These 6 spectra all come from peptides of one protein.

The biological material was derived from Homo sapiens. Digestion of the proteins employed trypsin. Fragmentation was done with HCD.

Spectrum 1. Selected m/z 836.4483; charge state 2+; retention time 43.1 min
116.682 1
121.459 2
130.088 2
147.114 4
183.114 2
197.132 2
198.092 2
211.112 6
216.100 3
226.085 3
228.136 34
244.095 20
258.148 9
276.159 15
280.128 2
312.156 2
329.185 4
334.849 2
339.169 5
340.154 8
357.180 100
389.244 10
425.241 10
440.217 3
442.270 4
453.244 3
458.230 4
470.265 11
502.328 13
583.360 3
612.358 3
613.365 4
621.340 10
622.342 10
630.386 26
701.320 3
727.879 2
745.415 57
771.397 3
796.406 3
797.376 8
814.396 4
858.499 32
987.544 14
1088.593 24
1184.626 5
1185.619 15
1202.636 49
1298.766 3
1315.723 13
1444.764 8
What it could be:
#1 INEINTEIN(deam)QLIEK | 98%
Peak assignments: b3 at 357.180 | y6 at 745.415 | y10 at 1202.636 | b2 at 228.136 | y7 at 858.499 | y5 at 630.386 | y9 at 1088.593 | int NE at 244.095 | y2 at 276.159 | y10-NH3 at 1185.619 | y8 at 987.544 | y4 at 502.328 | y11 at 1315.723 | b4 at 470.265 | y3 at 389.244 | y2-H2O at 258.148 | b7-NH3 at 797.376 | b3-NH3 at 340.154 | y12 at 1444.764 | b2-NH3 at 211.112 | y10-H2O at 1184.626 | b3-H2O at 339.169 | a4 at 442.270 | y1 at 147.114 | a3 at 329.185 | b7 at 814.396 | int EINT at 458.230 | y5-NH3 at 613.365 | int NE-H2O at 226.085 | int NT at 216.100 | y13-NH3++ at 771.397 | y1-NH3 at 130.088

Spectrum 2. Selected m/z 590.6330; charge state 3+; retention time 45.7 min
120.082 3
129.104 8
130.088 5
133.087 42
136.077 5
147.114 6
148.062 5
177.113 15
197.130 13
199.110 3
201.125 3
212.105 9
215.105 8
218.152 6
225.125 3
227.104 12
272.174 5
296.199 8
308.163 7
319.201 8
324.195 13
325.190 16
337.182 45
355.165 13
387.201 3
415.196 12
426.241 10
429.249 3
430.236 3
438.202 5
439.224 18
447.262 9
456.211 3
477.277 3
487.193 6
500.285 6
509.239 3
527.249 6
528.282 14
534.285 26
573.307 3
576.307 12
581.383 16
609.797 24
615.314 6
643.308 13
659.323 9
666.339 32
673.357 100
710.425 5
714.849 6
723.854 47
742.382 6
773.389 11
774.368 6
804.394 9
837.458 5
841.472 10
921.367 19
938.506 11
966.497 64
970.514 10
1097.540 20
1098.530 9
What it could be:
#1 (pyro)-QLVDIREEMPEQTAK | 99%
Peak assignments: y6 at 673.357 | b8 at 966.497 | y12++ at 723.854 | y6++ at 337.182 | y11++ at 666.339 | y10++ at 609.797 | b9 at 1097.540 | b4 at 439.224 | int IREE at 528.282 | a2 at 197.130 | int PEQ at 355.165 | b3 at 324.195 | int PE at 227.104 | int REE at 415.196 | y5 at 576.307 | a8 at 938.506 | y13++ at 773.389 | y7 at 804.394 | y4 at 447.262 | int VD at 215.105 | a3 at 296.199 | y3 at 319.201 | y1-H2O at 129.104 | y12-H2O++ at 714.849 | y1 at 147.114 | int EEMP at 487.193 | y2 at 218.152 | int PEQTA at 527.249 | b7 at 837.458 | y1-NH3 at 130.088 | int PE-CO at 199.110 | int PEQT at 456.211 | y2-NH3 at 201.125 | y4-H2O at 429.249 | b2 at 225.125 | y4-NH3 at 430.236

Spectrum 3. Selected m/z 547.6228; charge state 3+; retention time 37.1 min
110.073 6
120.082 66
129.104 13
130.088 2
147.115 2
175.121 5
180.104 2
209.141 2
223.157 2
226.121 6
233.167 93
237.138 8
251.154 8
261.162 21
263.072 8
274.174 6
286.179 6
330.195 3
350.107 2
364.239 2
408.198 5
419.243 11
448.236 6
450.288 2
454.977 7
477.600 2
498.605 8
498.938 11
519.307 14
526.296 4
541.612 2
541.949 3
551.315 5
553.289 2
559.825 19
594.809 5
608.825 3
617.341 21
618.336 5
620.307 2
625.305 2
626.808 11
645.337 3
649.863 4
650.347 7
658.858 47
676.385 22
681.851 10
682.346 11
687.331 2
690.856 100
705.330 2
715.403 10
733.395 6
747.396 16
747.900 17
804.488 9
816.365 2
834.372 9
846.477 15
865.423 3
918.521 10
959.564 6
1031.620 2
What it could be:
#1 FIM(ox)DSLNKEPFRK | 99%
Peak assignments: y11++ at 690.856 | a2 at 233.167 | Imm-F at 120.082 | y11-CH4SO++ at 658.858 | y5 at 676.385 | b2 at 261.162 | y10++ at 617.341 | y9++ at 559.825 | y12++ isotope at 747.900 | y12++ at 747.396 | y1-H2O at 129.104 | y12+++ isotope at 498.938 | y11-NH3++ at 682.346 | y12-CH4SO++ at 715.403 | y11-H2O++ at 681.851 | y7 at 918.521 | y6 at 804.488 | int M(ox)D at 263.072 | y12+++ at 498.605 | y4++ at 274.174 | y9-NH3++ at 551.315 | b3 at 408.198 | prec-CH4SO+++ at 526.296 | prec-NH3+++ at 541.949 | y10-NH3++ at 608.825 | y1-NH3 at 130.088 | y1 at 147.115 | b6-H2O at 705.330 | int M(ox)DS at 350.107 | y8 at 1031.620 | y3 at 450.288 | prec-H2O+++ at 541.612

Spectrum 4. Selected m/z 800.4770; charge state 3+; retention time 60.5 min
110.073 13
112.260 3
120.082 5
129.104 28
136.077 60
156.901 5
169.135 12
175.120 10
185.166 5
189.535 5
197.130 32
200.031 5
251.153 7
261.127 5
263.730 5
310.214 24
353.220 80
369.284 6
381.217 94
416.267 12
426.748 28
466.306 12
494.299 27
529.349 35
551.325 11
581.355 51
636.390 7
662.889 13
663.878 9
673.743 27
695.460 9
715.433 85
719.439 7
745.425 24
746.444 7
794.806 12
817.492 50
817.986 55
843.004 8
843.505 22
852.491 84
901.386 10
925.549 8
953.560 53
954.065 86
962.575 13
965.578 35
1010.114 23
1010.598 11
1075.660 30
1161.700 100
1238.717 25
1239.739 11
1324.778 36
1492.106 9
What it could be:
#1 (pyro)-QGLVIGSKPVIYPVLHWLLQR | 99%
Peak assignments: y9 at 1161.700 | b4 at 381.217 | y16++ isotope at 954.065 | y5 at 715.433 | y6 at 852.491 | a4 at 353.220 | Imm-Y at 136.077 | y13++ isotope at 817.986 | y16++ at 953.560 | y9++ at 581.355 | y13++ at 817.492 | y10 at 1324.778 | y7 at 965.578 | y4 at 529.349 | int PV at 197.130 | b11 at 1075.660 | y6++ at 426.748 | b5 at 494.299 | b12 at 1238.717 | int PVI at 310.214 | y17++ at 1010.114 | Imm-H at 110.073 | y10++ at 662.889 | b10 at 962.575 | y3 at 416.267 | int PV-CO at 169.135 | a5 at 466.306 | prec-NH3+++ at 794.806 | b6 at 551.325 | y1 at 175.120 | b16++ at 843.004 | int PVLHWL at 746.444 | y11++ at 719.439 | int LH at 251.153 | int YP at 261.127

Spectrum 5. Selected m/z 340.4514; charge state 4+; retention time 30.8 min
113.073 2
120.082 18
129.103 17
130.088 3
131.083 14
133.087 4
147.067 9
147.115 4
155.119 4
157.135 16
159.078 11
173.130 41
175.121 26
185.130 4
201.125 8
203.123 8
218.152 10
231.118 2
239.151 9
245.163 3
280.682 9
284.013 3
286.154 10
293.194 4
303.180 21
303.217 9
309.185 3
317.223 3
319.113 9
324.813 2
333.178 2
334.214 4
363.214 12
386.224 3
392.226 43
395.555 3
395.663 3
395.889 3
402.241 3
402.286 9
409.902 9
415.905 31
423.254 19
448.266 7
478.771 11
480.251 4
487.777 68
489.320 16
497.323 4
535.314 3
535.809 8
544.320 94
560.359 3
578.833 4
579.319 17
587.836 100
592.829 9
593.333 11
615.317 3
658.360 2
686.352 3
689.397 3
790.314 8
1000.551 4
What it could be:
#1 LASLEREASVKR | 99%
Peak assignments: y10++ at 587.836 | y9++ at 544.320 | y8++ at 487.777 | y10+++ at 392.226 | int SL-CO at 173.130 | y11+++ at 415.905 | y1 at 175.121 | y7++ at 423.254 | y10-NH3++ at 579.319 | y4 at 489.320 | a2 at 157.135 | int AS-CO at 131.083 | y9+++ at 363.214 | y8-H2O++ at 478.771 | int AS at 159.078 | int ER at 286.154 | y2 at 303.217 | y5++ at 280.682 | y3 at 402.286 | int SL at 201.125 | y9-NH3++ at 535.809 | y10-H2O++ at 578.833 | b2 at 185.130 | y6 at 689.397 | y4++ at 245.163 | y5 at 560.359 | y9-H2O++ at 535.314

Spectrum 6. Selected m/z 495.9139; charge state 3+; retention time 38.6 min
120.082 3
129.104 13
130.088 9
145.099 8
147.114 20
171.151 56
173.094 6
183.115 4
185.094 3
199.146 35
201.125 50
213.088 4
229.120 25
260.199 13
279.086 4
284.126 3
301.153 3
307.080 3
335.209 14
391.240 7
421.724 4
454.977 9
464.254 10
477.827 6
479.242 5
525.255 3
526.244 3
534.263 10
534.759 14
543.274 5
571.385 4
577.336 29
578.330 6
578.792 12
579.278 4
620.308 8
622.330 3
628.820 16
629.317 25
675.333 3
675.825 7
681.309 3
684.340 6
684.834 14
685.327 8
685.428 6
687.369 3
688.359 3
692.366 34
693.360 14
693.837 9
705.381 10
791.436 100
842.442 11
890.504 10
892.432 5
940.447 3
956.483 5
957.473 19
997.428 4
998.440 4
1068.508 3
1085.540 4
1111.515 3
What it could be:
#1 VETAQN(deam)HQWMLK | 95%
Peak assignments: a2 at 201.125 | y10++ at 629.317 | b2 at 229.120 | y1 at 147.114 | y7 at 957.473 | y8-NH3++ at 534.759 | y11-H2O++ at 684.834 | y2 at 260.199 | y1-H2O at 129.104 | y9++ at 578.792 | y6 at 842.442 | y5 at 705.381 | y11++ at 693.837 | y1-NH3 at 130.088 | y11-NH3++ at 685.327 | y10-H2O++ at 620.308 | y3 at 391.240 | y8++ at 543.274 | y7++ at 479.242 | y8 at 1085.540 | y6++ at 421.724 | y8-NH3 at 1068.508 | y5-NH3 at 688.359 | int TAQ at 301.153 | y7-NH3 at 940.447

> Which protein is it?
Intraflagellar transport protein 81 homolog (IFT81, Q8WYA0).

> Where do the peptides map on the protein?
FIMDSLNKEPFRK (7-19), QLVDIREEMPEQTAK (49-63), QGLVIGSKPVIYPVLHWLLQR (88-108), VETAQNHQWMLK (196-207), INEINTEINQLIEK (316-329), LASLEREASVKR (369-380).

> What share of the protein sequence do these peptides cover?
87 of its 676 residues (13%).